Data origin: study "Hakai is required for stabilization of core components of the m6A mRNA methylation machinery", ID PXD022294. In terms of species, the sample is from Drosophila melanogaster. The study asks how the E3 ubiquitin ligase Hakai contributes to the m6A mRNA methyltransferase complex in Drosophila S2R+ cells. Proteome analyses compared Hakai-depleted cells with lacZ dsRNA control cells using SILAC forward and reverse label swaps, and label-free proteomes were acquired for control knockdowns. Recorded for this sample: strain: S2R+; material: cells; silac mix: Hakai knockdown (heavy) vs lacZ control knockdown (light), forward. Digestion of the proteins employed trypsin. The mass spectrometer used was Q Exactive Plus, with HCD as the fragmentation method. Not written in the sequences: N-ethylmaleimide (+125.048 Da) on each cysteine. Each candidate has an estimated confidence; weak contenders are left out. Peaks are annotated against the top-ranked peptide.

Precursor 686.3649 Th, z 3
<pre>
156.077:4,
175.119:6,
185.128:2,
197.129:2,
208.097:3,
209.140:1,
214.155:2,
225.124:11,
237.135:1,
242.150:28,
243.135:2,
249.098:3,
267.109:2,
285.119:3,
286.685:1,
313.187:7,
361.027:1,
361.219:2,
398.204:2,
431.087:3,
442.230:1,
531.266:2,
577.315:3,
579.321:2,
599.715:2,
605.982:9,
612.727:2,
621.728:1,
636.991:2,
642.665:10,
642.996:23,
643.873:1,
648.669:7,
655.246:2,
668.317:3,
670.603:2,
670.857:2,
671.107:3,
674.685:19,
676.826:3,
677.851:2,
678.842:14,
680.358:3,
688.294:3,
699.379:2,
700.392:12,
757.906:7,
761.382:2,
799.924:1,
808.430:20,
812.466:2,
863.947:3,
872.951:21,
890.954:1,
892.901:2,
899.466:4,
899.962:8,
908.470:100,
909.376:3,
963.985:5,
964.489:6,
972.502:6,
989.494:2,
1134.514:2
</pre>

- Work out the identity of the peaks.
  175.119 (y1), 214.155 (a2), 225.124 (b2-NH3), 242.150 (b2), 243.135 (internal LE), 286.685 (y4 2+), 313.187 (b3), 442.230 (b4), 579.321 (y9 2+), 605.982 (y15 3+), 648.669 (y16 3+), 678.842 (b12 2+), 680.358 (precursor-H2O 3+), 700.392 (y11 2+), 757.906 (y12 2+), 799.924 (y13-NH3 2+), 808.430 (y13 2+), 872.951 (y14 2+), 899.466 (y15-H2O 2+), 899.962 (y15-NH3 2+), 908.470 (y15 2+), 963.985 (y16-NH3 2+), 964.489 (y16-NH3 2+ iso1), 972.502 (y16 2+)

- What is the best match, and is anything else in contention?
  LQAETDNKQTNLEQLRR (very high, 99%)